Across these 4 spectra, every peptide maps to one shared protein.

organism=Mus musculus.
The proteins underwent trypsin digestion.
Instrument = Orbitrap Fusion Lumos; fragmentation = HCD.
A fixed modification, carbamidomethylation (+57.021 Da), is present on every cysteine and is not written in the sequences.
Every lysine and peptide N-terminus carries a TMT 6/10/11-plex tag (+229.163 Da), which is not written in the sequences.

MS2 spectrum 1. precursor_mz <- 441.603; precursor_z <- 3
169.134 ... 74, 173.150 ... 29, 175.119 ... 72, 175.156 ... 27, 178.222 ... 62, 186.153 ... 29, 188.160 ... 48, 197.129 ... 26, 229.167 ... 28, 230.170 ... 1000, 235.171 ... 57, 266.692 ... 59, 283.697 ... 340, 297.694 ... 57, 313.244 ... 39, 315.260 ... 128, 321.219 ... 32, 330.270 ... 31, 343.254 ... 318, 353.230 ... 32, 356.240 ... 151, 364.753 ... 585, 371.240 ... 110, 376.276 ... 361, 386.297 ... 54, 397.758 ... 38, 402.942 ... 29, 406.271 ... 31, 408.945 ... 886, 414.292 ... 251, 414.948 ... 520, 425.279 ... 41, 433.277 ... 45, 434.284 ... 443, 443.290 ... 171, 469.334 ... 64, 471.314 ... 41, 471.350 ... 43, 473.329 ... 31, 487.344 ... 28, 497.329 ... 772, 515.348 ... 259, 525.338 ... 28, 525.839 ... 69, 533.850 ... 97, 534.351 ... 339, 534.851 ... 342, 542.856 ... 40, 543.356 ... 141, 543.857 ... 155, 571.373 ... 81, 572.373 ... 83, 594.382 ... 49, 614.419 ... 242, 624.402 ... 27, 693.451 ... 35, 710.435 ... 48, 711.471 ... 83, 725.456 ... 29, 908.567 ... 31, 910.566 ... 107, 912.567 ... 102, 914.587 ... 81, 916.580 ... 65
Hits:
#1 LAT[Phospho]PVRK (99%)
Fragment matches:
169.134 ... 74 = internal PV-CO, 173.150 ... 29 = ?, 175.119 ... 72 = ?, 175.156 ... 27 = ?, 178.222 ... 62 = ?, 186.153 ... 29 = ?, 188.160 ... 48 = ?, 197.129 ... 26 = internal PV, 229.167 ... 28 = ?, 230.170 ... 1000 = tag ion, 235.171 ... 57 = ?, 266.692 ... 59 = y2 2+, 283.697 ... 340 = ?, 297.694 ... 57 = ?, 313.244 ... 39 = ?, 315.260 ... 128 = a1, 321.219 ... 32 = ?, 330.270 ... 31 = ?, 343.254 ... 318 = b1, 353.230 ... 32 = internal PVR, 356.240 ... 151 = y4-NH3 2+, 364.753 ... 585 = y4 2+, 371.240 ... 110 = ?, 376.276 ... 361 = y1, 386.297 ... 54 = a2, 397.758 ... 38 = ?, 402.942 ... 29 = ?, 406.271 ... 31 = y5-H3PO4 2+, 408.945 ... 886 = precursor-H3PO4 3+, 414.292 ... 251 = b2, 414.948 ... 520 = ?, 425.279 ... 41 = b6-H3PO4 2+, 433.277 ... 45 = ?, 434.284 ... 443 = ?, 443.290 ... 171 = ?, 469.334 ... 64 = ?, 471.314 ... 41 = ?, 471.350 ... 43 = ?, 473.329 ... 31 = ?, 487.344 ... 28 = ?, 497.329 ... 772 = b3-H3PO4, 515.348 ... 259 = y2-NH3, 525.338 ... 28 = ?, 525.839 ... 69 = ?, 533.850 ... 97 = ?, 534.351 ... 339 = ?, 534.851 ... 342 = ?, 542.856 ... 40 = ?, 543.356 ... 141 = ?, 543.857 ... 155 = ?, 571.373 ... 81 = ?, 572.373 ... 83 = ?, 594.382 ... 49 = b4-H3PO4, 614.419 ... 242 = y3-NH3, 624.402 ... 27 = ?, 693.451 ... 35 = b5-H3PO4, 710.435 ... 48 = ?, 711.471 ... 83 = y4-NH3, 725.456 ... 29 = ?, 908.567 ... 31 = ?, 910.566 ... 107 = ?, 912.567 ... 102 = ?, 914.587 ... 81 = ?, 916.580 ... 65 = ?

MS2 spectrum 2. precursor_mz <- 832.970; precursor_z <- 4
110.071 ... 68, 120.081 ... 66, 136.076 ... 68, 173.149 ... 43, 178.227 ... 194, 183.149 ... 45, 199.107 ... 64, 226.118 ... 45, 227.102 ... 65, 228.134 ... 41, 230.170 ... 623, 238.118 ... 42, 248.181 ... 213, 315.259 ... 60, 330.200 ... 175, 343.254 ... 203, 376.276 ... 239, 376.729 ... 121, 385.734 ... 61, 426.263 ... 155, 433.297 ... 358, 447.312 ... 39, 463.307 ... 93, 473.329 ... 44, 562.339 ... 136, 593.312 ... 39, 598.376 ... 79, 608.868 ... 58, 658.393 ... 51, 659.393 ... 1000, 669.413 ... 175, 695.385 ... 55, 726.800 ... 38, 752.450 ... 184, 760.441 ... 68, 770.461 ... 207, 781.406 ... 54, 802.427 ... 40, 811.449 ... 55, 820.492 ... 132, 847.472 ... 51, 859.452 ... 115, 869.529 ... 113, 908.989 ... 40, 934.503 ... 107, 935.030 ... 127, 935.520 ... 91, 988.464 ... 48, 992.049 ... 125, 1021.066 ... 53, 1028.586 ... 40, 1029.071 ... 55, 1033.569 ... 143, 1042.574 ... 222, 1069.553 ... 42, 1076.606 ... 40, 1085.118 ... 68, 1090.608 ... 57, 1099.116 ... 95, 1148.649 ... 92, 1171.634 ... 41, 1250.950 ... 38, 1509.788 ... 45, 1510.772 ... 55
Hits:
#1 LPSAATVQGDLKNDNTLVVSSTPEGK (99%)
Fragment matches:
110.071 ... 68 = ?, 120.081 ... 66 = ?, 136.076 ... 68 = ?, 173.149 ... 43 = ?, 178.227 ... 194 = ?, 183.149 ... 45 = ?, 199.107 ... 64 = internal TP, 226.118 ... 45 = ?, 227.102 ... 65 = internal PE, 228.134 ... 41 = internal VQ, 230.170 ... 623 = tag ion, 238.118 ... 42 = ?, 248.181 ... 213 = ?, 315.259 ... 60 = a1, 330.200 ... 175 = y4 2+, 343.254 ... 203 = b1, 376.276 ... 239 = y1, 376.729 ... 121 = ?, 385.734 ... 61 = ?, 426.263 ... 155 = ?, 433.297 ... 358 = y2, 447.312 ... 39 = ?, 463.307 ... 93 = ?, 473.329 ... 44 = ?, 562.339 ... 136 = y3, 593.312 ... 39 = ?, 598.376 ... 79 = b4, 608.868 ... 58 = ?, 658.393 ... 51 = ?, 659.393 ... 1000 = y4, 669.413 ... 175 = b5, 695.385 ... 55 = ?, 726.800 ... 38 = ?, 752.450 ... 184 = b6-H2O, 760.441 ... 68 = y5, 770.461 ... 207 = b6, 781.406 ... 54 = ?, 802.427 ... 40 = ?, 811.449 ... 55 = ?, 820.492 ... 132 = b12 2+, 847.472 ... 51 = y6, 859.452 ... 115 = ?, 869.529 ... 113 = b7, 908.989 ... 40 = ?, 934.503 ... 107 = y7, 935.030 ... 127 = b14 2+, 935.520 ... 91 = ?, 988.464 ... 48 = ?, 992.049 ... 125 = b15 2+, 1021.066 ... 53 = ?, 1028.586 ... 40 = ?, 1029.071 ... 55 = ?, 1033.569 ... 143 = y8, 1042.574 ... 222 = b16 2+, 1069.553 ... 42 = ?, 1076.606 ... 40 = ?, 1085.118 ... 68 = ?, 1090.608 ... 57 = b17-NH3 2+, 1099.116 ... 95 = b17 2+, 1148.649 ... 92 = b18 2+, 1171.634 ... 41 = ?, 1250.950 ... 38 = ?, 1509.788 ... 45 = ?, 1510.772 ... 55 = ?

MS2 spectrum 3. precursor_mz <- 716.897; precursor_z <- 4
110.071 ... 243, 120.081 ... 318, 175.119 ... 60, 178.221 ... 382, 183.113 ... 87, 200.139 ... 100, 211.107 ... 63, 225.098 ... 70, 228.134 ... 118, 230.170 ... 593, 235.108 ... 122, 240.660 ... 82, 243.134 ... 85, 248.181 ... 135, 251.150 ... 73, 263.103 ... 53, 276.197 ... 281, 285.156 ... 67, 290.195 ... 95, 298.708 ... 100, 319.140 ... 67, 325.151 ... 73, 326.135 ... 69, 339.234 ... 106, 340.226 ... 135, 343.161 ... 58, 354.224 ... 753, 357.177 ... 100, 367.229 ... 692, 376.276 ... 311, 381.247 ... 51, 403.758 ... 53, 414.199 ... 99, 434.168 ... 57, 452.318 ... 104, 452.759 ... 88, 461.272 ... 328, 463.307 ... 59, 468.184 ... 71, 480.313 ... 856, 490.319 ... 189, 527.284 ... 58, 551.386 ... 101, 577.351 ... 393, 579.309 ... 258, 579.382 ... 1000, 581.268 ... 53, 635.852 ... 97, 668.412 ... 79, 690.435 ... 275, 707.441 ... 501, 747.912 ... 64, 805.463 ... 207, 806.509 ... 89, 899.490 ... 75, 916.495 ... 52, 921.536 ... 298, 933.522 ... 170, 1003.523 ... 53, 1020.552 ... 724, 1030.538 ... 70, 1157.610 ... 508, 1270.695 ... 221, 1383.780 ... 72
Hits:
#1 HLVQVDFGNIEIIHSQDLSNK (99%)
Fragment matches:
110.071 ... 243 = imm H, 120.081 ... 318 = imm F, 175.119 ... 60 = ?, 178.221 ... 382 = ?, 183.113 ... 87 = ?, 200.139 ... 100 = internal VQ-CO, 211.107 ... 63 = ?, 225.098 ... 70 = internal HS, 228.134 ... 118 = internal VQ, 230.170 ... 593 = tag ion, 235.108 ... 122 = internal DF-CO, 240.660 ... 82 = b2 2+, 243.134 ... 85 = internal IE, 248.181 ... 135 = ?, 251.150 ... 73 = internal IH, 263.103 ... 53 = internal DF, 276.197 ... 281 = ?, 285.156 ... 67 = internal GNI, 290.195 ... 95 = b3 2+, 298.708 ... 100 = ?, 319.140 ... 67 = internal FGN, 325.151 ... 73 = ?, 326.135 ... 69 = ?, 339.234 ... 106 = a1, 340.226 ... 135 = ?, 343.161 ... 58 = internal QVD, 354.224 ... 753 = b4 2+, 357.177 ... 100 = internal NIE, 367.229 ... 692 = b1, 376.276 ... 311 = y1, 381.247 ... 51 = ?, 403.758 ... 53 = b5 2+, 414.199 ... 99 = internal GNIE, 434.168 ... 57 = internal DFGN, 452.318 ... 104 = a2, 452.759 ... 88 = b6-NH3 2+, 461.272 ... 328 = b6 2+, 463.307 ... 59 = ?, 468.184 ... 71 = internal HSQD, 480.313 ... 856 = b2, 490.319 ... 189 = y2, 527.284 ... 58 = ?, 551.386 ... 101 = a3, 577.351 ... 393 = y3, 579.309 ... 258 = y8 2+, 579.382 ... 1000 = b3, 581.268 ... 53 = ?, 635.852 ... 97 = y9 2+, 668.412 ... 79 = ?, 690.435 ... 275 = y4, 707.441 ... 501 = b4, 747.912 ... 64 = y11-H2O 2+, 805.463 ... 207 = y5, 806.509 ... 89 = b5, 899.490 ... 75 = ?, 916.495 ... 52 = y6-NH3, 921.536 ... 298 = b6, 933.522 ... 170 = y6, 1003.523 ... 53 = y7-NH3, 1020.552 ... 724 = y7, 1030.538 ... 70 = ?, 1157.610 ... 508 = y8, 1270.695 ... 221 = y9, 1383.780 ... 72 = y10

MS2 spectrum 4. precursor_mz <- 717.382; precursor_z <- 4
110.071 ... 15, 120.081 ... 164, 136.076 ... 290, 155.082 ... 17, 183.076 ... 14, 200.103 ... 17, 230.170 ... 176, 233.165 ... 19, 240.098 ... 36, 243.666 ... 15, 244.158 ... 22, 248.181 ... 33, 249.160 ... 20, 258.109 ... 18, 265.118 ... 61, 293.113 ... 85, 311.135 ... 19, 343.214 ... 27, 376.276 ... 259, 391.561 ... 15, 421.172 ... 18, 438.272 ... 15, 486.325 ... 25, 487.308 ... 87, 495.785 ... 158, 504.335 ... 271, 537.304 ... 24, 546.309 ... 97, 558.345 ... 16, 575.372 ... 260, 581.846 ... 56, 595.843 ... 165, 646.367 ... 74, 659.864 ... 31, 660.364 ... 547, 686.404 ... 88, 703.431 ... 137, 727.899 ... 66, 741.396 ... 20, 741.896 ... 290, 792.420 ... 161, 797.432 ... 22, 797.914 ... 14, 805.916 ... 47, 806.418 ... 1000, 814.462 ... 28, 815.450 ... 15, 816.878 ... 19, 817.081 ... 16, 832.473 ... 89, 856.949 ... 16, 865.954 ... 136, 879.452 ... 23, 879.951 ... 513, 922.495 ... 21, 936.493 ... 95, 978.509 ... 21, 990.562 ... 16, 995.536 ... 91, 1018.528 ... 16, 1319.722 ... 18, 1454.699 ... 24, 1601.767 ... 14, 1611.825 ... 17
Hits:
#1 GGSSKDTVEYEFIYEQAQK (99%)
Fragment matches:
110.071 ... 15 = ?, 120.081 ... 164 = imm F, 136.076 ... 290 = imm Y, 155.082 ... 17 = ?, 183.076 ... 14 = ?, 200.103 ... 17 = internal QA, 230.170 ... 176 = tag ion, 233.165 ... 19 = ?, 240.098 ... 36 = internal EQ-H2O, 243.666 ... 15 = ?, 244.158 ... 22 = y2-NH3 2+, 248.181 ... 33 = ?, 249.160 ... 20 = ?, 258.109 ... 18 = internal EQ, 265.118 ... 61 = internal EY-CO, 293.113 ... 85 = internal EY, 311.135 ... 19 = ?, 343.214 ... 27 = ?, 376.276 ... 259 = y1, 391.561 ... 15 = ?, 421.172 ... 18 = internal YEQ, 438.272 ... 15 = b5 2+, 486.325 ... 25 = y2-H2O, 487.308 ... 87 = y2-NH3, 495.785 ... 158 = b6 2+, 504.335 ... 271 = y2, 537.304 ... 24 = b7-H2O 2+, 546.309 ... 97 = b7 2+, 558.345 ... 16 = y3-NH3, 575.372 ... 260 = y3, 581.846 ... 56 = ?, 595.843 ... 165 = b8 2+, 646.367 ... 74 = ?, 659.864 ... 31 = ?, 660.364 ... 547 = b9 2+, 686.404 ... 88 = y4-NH3, 703.431 ... 137 = y4, 727.899 ... 66 = ?, 741.396 ... 20 = ?, 741.896 ... 290 = b10 2+, 792.420 ... 161 = ?, 797.432 ... 22 = ?, 797.914 ... 14 = ?, 805.916 ... 47 = ?, 806.418 ... 1000 = b11 2+, 814.462 ... 28 = y5-H2O, 815.450 ... 15 = y5-NH3, 816.878 ... 19 = ?, 817.081 ... 16 = ?, 832.473 ... 89 = y5, 856.949 ... 16 = ?, 865.954 ... 136 = ?, 879.452 ... 23 = y12-H2O 2+, 879.951 ... 513 = b12 2+, 922.495 ... 21 = ?, 936.493 ... 95 = b13 2+, 978.509 ... 21 = y6-NH3, 990.562 ... 16 = b6, 995.536 ... 91 = y6, 1018.528 ... 16 = ?, 1319.722 ... 18 = b9, 1454.699 ... 24 = ?, 1601.767 ... 14 = ?, 1611.825 ... 17 = b11

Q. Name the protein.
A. E3 ubiquitin-protein ligase RNF213 (Rnf213, E9Q555).